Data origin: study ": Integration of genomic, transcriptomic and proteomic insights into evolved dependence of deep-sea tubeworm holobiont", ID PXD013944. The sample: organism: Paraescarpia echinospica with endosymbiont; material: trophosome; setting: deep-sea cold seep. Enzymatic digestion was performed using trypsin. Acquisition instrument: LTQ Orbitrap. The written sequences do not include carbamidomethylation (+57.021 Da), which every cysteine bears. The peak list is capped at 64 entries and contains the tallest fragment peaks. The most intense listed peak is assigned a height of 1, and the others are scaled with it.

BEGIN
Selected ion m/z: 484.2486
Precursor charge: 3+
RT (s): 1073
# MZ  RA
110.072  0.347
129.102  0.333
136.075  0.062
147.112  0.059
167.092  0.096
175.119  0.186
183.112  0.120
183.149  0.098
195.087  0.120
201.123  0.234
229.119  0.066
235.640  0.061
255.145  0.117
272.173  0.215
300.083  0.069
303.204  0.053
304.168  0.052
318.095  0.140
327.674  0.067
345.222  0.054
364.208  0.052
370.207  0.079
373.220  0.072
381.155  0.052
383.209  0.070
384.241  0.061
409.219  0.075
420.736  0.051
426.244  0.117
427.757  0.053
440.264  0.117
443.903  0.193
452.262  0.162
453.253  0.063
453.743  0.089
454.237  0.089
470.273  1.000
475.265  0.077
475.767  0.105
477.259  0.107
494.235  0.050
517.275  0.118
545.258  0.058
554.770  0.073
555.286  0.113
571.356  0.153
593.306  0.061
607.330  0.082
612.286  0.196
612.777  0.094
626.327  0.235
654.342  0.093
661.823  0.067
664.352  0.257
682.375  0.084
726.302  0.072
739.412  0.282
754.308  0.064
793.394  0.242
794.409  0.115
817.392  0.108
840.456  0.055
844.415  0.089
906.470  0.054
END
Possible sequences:
* KVDSDLEGHPTPR (99%)
Chemical formula: C61H99N19O22
Precursor mass error: +1.9 ppm
Matched intensity: 52%
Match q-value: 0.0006
Order not shown by the fragments: S4-D5
Marked peaks: 110.072: H immonium, 167.092: int(GH-CO), 175.119: y1, 195.087: int(GH), 201.123: int(DL-CO), 229.119: int(DL), 235.640: y4^2, 255.145: y2-NH3, 272.173: y2, 300.083: int(DSD-H2O), 304.168: y5^2, 318.095: int(DSD), 373.220: y3, 452.262: y4-H2O, 453.253: y4-NH3, 453.743: y8^2, 470.273: y4, 545.258: b5, 554.770: y10^2, 607.330: y5, 612.286: y11^2, 661.823: y12^2, 664.352: y6, 793.394: y7, 844.415: b8, 906.470: y8